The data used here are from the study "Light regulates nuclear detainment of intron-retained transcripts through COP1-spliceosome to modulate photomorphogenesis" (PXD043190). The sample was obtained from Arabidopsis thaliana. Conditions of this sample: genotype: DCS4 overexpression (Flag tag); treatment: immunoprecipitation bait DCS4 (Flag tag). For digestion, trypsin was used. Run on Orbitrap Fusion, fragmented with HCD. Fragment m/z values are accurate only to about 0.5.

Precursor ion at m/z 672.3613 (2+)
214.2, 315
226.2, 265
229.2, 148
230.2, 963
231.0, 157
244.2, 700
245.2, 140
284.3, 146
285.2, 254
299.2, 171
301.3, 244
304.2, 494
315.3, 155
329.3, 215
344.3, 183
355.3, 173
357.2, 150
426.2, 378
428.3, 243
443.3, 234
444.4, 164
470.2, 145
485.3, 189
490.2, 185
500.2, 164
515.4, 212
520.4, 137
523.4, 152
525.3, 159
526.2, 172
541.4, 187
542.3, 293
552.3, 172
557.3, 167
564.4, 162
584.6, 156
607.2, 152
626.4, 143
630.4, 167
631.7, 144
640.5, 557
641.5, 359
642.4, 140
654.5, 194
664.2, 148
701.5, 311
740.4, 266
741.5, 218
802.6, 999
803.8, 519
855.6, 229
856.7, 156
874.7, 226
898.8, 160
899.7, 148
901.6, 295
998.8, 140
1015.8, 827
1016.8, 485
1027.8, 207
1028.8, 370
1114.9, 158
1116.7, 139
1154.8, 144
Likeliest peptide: SAAVNVTADASIPK [almost certain, 99%]
Calculated monoisotopic mass: 1342.7092 Da
Precursor error: -0.9 ppm
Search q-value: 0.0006
Protein match: NADPH-dependent alkenal/one oxidoreductase, chloroplastic (AOR, Q9ZUC1)
Location: 63-76
Measured neutral mass: 1342.708 Da
Peak assignments: 244.2 (y2+ +PK); 357.2 (y3+ +I); 444.4 (y4+ +S); 515.4 (y5+ +A); 630.4 (y6+ +D); 701.5 (y7+ +A); 802.6 (y8+ +T); 901.6 (y9+ +V); 1015.8 (y10+ +N); 230.2 (b3+ +SAA); 329.3 (b4+ +V); 443.3 (b5+ +N); 542.3 (b6+ +V); 226.2 (y2-H2O+); 426.2 (b5-NH3+); 525.3 (b6-NH3+); 626.4 (b7-NH3+); 301.3 (a4+); 803.8 (y8+ isotope); 1016.8 (y10+ isotope)